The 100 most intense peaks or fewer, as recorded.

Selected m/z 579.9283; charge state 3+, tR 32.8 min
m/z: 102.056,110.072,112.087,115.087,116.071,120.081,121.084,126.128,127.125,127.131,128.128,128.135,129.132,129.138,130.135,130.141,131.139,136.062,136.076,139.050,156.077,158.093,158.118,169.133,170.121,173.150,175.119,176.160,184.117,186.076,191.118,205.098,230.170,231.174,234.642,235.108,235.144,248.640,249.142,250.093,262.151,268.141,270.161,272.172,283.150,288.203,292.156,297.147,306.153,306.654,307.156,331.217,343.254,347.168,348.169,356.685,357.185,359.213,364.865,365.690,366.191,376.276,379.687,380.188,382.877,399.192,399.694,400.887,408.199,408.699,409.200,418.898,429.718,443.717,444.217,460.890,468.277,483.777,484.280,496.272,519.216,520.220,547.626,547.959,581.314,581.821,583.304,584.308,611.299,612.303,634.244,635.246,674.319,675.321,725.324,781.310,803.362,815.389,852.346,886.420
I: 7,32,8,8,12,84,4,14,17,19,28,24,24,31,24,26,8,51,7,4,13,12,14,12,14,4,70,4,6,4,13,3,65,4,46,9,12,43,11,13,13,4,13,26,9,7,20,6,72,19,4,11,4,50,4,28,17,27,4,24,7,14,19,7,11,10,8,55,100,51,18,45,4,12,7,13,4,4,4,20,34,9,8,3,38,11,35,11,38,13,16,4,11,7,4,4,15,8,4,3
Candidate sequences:
1) [TMT6plex]-EHDFGAAFDGDGDR - 99%
Precursor mass error: +2.1 ppm
Share of listed intensity explained: 64%
Bonds covered: 11 of 13
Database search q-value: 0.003
Protein: Phosphoglucomutase-1 (Pgm1, Q9D0F9)
Residues: 280-293
Peptide ends: one end was not made by the enzyme
Marked peaks: b5++ 408.20 | imm(F) 120.08 | b3++ 306.15 | y1 175.12 | whole tag 230.17 | b5++ iso1 408.70 | y3 347.17 | b2++ 248.64 | b3 611.30 | a3 583.30 | y5 519.22 | imm(H) 110.07 | reporter 129.14 | reporter 128.13 | b1 359.21 | reporter 130.14 | reporter 130.14 | reporter 129.13 | reporter 128.14 | b2 496.27 | reporter 127.13 | b3++ iso1 306.65 | b4++ 379.69 | b5++ iso2 409.20 | reporter 127.13 | y6 634.24 | reporter 126.13 | b3 iso1 612.30 | b6++ 443.72 | y1-NH3 158.09 | a1 331.22 | b2++ iso1 249.14 | a3 iso1 584.31 | b5-H2O++ 399.19 | y5 iso1 520.22 | reporter 131.14 | imm(R-NH3) 112.09 | b5 815.39 | b5-H2O++ iso1 399.69 | imm(E) 102.06 | b4++ iso1 380.19 | b6++ iso1 444.22 | b3-H2O++ 297.15 | imm(F) iso1 121.08 | y3 iso1 348.17 | a2 468.28 | y6 iso1 635.25 | y7 781.31 | whole tag iso1 231.17 | b3++ iso2 307.16 | y8 852.35 | internal FG 205.10 | b6 886.42

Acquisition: Sample species: Mus musculus. The sample: strain: C57BL/6 background; material: tibialis anterior muscle; health: mixed: healthy and Duchenne muscular dystrophy models; multiplexed genotypes: wild type, mdx, mdx52 (3 mice each); fraction: IEF fraction 14. Cleavage enzyme: trypsin. Recorded with HCD fragmentation (instrument: Q Exactive).